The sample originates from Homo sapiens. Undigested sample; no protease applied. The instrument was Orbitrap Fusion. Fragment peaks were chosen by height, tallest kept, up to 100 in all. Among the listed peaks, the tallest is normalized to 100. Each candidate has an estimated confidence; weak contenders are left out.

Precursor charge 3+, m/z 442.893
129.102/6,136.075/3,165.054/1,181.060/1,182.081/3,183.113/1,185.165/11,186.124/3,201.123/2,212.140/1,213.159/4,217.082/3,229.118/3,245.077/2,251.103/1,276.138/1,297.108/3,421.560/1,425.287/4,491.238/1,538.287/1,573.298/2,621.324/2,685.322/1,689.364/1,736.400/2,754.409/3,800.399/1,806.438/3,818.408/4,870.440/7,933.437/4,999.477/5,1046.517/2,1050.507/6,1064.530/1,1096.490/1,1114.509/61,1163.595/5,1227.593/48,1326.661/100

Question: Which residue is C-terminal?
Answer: Tyrosine, Y.

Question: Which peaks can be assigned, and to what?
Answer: 182.081 is y1+; 297.108 is y2+; 538.287 is y4+; 685.322 is y5+; 870.440 is y7+; 999.477 is y8+; 1114.509 is y9+; 1227.593 is y10+; 213.159 is b2+; 573.298 is b10++; 621.324 is y5-CH4SO+; 806.438 is y7-CH4SO+; 491.238 is y8-H2O++; 1050.507 is y9-CH4SO+; 1096.490 is y9-H2O+; 1163.595 is y10-CH4SO+; 185.165 is a2+; 421.560 is parent-CH4SO+++; 1326.661 is parent+; 186.124 is internal-GK; 201.123 is internal-LD-CO; 217.082 is internal-DE-CO; 229.118 is internal-LD; 245.077 is internal-DE; 276.138 is internal-KM[+15.9949]; 136.075 is Imm-Y

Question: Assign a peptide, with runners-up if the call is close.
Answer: VLDEGKM[+15.9949]KLDY
Estimated confidence: 99%

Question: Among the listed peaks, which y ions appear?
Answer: y1, y2, y4, y5, y7, y8, y9 and y10.